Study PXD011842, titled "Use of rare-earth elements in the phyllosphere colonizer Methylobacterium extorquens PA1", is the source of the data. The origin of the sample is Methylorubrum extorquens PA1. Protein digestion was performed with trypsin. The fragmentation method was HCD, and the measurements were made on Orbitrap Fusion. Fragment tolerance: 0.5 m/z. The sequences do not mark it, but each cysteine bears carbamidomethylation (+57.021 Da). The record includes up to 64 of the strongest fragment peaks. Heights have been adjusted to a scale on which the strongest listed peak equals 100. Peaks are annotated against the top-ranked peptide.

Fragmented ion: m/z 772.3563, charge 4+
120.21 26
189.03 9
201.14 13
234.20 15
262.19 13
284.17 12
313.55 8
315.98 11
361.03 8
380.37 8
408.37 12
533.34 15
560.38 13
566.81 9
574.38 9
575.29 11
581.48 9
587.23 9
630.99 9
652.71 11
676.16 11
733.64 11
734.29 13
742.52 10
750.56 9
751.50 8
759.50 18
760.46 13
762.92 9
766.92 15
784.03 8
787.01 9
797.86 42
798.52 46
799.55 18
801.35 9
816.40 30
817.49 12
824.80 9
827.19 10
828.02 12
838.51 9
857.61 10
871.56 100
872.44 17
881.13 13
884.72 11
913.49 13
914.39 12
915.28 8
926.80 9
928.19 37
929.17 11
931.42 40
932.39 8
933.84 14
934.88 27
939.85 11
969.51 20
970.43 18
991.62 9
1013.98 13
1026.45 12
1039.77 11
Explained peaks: {"533.34": "y5", "759.50": "y7", "380.37": "y7²⁺", "816.40": "y8", "931.42": "y9", "884.72": "y23³⁺", "797.86": "b14²⁺", "871.56": "b15²⁺", "928.19": "b16²⁺", "120.21": "imm(F)", "817.49": "y8 iso1", "932.39": "y9 iso1"}
Proposed peptides:
* SPGHGDELRDWTDQFITSLDGPETAGER	strong
Calculated mass: 3085.4013 Da
Intensity explained: 35%
Backbone bonds with an ion: 8 of 27
Neutral mass: 3085.396 Da
Order taken from the database: S1-G5, D6-Q14, T17-L19, P22-E23, T24-R28